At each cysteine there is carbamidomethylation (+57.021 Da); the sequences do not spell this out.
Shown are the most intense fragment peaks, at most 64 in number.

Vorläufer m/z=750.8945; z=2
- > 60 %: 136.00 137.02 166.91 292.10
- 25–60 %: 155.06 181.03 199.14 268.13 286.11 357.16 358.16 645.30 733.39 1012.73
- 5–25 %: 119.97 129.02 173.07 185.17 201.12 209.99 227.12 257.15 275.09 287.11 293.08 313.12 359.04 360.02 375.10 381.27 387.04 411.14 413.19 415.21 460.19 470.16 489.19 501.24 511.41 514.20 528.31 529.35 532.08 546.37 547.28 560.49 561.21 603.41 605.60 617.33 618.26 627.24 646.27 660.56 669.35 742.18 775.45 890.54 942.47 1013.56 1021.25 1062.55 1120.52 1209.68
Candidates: {"YQFGDDR(+10)EVLLK(+8)": "99%"}
Intensity explained: 27%; Bonds covered: 9 of 11; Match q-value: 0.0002; Organism: Saccharomyces cerevisiae; Observed mass: 1499.774 Da; Residues the ladder does not order: G4-D5, R7-E8
Interpreted peaks:
mz,ion
119.97,imm(F)
155.06,y1
268.13,y2
275.09,b2-NH3
292.10,b2
381.27,y3
411.14,a3
605.60,y10++
669.35,y11++
775.45,y6
890.54,y7
1021.25,b8
1062.55,y9
1120.52,b9
1209.68,y10

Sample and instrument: The origin of the sample is Saccharomyces cerevisiae. The sample: material: chromatin fraction. The proteins were cleaved with trypsin. Instrument used: Orbitrap Fusion. Fragmentation used: HCD. Low-resolution MS/MS; allow 0.5 m/z on fragment masses.